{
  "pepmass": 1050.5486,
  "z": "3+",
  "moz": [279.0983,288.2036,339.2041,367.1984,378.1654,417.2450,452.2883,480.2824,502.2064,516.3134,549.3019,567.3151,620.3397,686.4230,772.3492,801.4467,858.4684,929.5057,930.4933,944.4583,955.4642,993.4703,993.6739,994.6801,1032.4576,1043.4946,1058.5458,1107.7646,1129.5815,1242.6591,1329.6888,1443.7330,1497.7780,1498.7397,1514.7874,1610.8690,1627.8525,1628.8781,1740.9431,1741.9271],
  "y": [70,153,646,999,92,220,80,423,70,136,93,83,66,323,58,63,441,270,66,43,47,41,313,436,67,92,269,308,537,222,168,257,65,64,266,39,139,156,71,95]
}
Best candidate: [-17.0265]-QAAIISAEGDSQAALLIANSLAEAGDGLVELR
Assignment confidence: secure, 99%
Mods: cyclisation to pyroglutamate on the N-terminus | Molecular formula: C135H225N37O49 | Error: -0.4 ppm | Explained intensity: 74% | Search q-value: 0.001 | Taxon: Danio rerio | Precursor neutral mass: 3148.624 Da | Order not fixed by the main ion series: Q1-I4, A7-L15, G27-L28, L31-R32
Fragment assignments: 288.2036 is y2; 417.2450 is y3; 516.3134 is y4; 686.4230 is y6; 801.4467 is y7; 858.4684 is y8; 929.5057 is y9; 1058.5458 is y10; 1129.5815 is y11; 1242.6591 is y12; 1329.6888 is y13; 1443.7330 is y14; 1514.7874 is y15; 1627.8525 is y16; 1740.9431 is y17; 367.1984 is b4; 480.2824 is b5; 567.3151 is b6; 549.3019 is b6-18; 620.3397 is b7-18; 339.2041 is a4; 452.2883 is a5

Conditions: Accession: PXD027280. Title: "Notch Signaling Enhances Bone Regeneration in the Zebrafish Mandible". The sample was obtained from Danio rerio. Conditions of this sample: material: regenerating mandible tissue. The protein sample was treated with trypsin for digestion. The measurements were made on Q Exactive HF. The peak lists were processed by MaxQuant, which moves fragments of known charge to their 1+ m/z.